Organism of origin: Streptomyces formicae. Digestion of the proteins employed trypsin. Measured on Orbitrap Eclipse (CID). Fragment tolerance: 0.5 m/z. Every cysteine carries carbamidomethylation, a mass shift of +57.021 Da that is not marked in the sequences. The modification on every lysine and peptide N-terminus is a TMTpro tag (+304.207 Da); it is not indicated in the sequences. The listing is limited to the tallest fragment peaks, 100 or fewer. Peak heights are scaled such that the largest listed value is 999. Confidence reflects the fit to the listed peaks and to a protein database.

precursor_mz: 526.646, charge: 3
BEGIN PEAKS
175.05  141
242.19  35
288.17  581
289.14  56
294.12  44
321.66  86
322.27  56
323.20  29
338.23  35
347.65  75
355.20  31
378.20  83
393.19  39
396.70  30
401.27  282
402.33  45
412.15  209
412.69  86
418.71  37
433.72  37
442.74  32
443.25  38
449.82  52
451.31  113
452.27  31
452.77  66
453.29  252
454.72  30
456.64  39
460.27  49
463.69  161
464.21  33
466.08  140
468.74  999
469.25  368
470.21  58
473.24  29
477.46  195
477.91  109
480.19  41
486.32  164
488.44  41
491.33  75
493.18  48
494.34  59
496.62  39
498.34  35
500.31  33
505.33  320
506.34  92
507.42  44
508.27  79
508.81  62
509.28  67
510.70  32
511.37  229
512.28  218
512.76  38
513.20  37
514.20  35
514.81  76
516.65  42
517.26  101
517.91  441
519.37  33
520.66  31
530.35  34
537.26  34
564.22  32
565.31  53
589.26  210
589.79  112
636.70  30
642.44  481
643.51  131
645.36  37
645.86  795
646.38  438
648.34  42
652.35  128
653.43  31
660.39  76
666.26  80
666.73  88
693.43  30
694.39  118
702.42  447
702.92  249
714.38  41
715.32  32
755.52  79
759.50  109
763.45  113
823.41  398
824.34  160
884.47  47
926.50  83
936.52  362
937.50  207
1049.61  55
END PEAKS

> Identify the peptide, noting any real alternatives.
PYEELIQLIR, 0.99

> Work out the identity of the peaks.
175.05: y1, 288.17: y2, 401.27: y3, 642.44: y5, 321.66: y5^2+, 755.52: y6, 378.20: y6^2+, 884.47: y7, 442.74: y7^2+, 565.31: b2, 694.39: b3, 823.41: b4, 412.15: b4^2+, 936.52: b5, 468.74: b5^2+, 1049.61: b6, 589.79: b7^2+, 645.86: b8^2+, 702.42: b9^2+, 511.37: y4-18, 643.51: y5 M+1, 824.34: b4 M+1, 937.50: b5 M+1

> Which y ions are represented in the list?
y1, y2, y3, y5, y6 and y7.

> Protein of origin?
Uncharacterized protein (KY5_2021, A0A291Q5P7), residues 72 to 81; the same sequence is also encoded elsewhere (other genes: 1).

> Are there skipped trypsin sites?
It has none.